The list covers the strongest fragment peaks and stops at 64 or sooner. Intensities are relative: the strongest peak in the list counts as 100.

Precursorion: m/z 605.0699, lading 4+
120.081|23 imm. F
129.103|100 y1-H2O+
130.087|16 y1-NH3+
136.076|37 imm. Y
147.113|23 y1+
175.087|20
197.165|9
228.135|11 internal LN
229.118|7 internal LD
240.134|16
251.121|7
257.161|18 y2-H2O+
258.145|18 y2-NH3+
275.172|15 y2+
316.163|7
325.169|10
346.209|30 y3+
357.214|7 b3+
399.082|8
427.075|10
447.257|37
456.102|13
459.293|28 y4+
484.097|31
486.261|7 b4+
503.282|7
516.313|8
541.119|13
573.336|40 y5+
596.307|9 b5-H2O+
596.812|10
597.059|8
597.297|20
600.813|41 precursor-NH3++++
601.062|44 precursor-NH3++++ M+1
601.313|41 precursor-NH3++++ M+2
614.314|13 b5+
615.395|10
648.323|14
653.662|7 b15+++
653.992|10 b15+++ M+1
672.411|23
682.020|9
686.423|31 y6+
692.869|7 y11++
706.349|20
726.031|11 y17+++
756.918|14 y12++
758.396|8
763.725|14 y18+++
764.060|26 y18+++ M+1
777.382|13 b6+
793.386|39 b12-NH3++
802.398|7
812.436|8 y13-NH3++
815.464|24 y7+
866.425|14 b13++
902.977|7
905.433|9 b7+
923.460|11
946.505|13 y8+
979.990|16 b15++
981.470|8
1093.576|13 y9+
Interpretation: KLDEQYQKYKFMELNLAQK
Certainty: confident
Also possible: n/a
PTMs: none; Theoretical neutral mass: 2416.2461 Da; Bonds covered: 17 of 18; From protein: Prefoldin subunit 3 (VBP1, P61758); Protein positions: 52-70; Neutral mass: 2416.250 Da; Residues whose order the peaks leave open: Y9-K10

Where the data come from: The sample originates from Homo sapiens. Protease: trypsin. Dissociation method: HCD.